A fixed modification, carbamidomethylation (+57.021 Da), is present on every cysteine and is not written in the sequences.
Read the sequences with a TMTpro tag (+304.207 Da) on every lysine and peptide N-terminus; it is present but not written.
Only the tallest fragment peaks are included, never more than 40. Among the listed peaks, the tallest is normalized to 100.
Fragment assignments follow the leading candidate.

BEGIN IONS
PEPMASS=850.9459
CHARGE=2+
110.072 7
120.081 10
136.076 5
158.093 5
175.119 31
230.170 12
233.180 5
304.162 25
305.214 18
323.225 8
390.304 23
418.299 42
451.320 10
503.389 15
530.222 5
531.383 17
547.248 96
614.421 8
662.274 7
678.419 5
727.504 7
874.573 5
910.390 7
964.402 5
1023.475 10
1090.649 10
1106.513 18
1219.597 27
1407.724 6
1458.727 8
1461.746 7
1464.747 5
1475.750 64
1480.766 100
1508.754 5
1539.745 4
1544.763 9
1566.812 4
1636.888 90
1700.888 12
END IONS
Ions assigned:
120.081	immonium F
158.093	y1-17
175.119	y1
304.162	y2
305.214	whole tag
390.304	a1
418.299	b1
503.389	a2
530.222	y5-17
531.383	b2
547.248	y5
614.421	b3-64
662.274	y6
678.419	b3
727.504	b4-64
874.573	b5-64
910.390	y8
1023.475	y9
1090.649	b7-64
1106.513	y10-64
1219.597	y11-64
1508.754	b11-18
1700.888	p
Match: IIM[Oxidation]LFTDGGEER (prob. 99%)
PTMs: oxidation on M3
Precursor error: -0.2 ppm
Share of listed intensity explained: 54%
Residues whose order the peaks leave open: F5-T6, G8-E10

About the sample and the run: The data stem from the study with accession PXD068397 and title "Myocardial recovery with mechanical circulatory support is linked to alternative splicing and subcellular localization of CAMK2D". Sample from Homo sapiens. Cleaved with trypsin. The mass spectrometer used for acquisition was Q Exactive HF-X. Charge deconvolution was applied to those fragments whose charge was readable.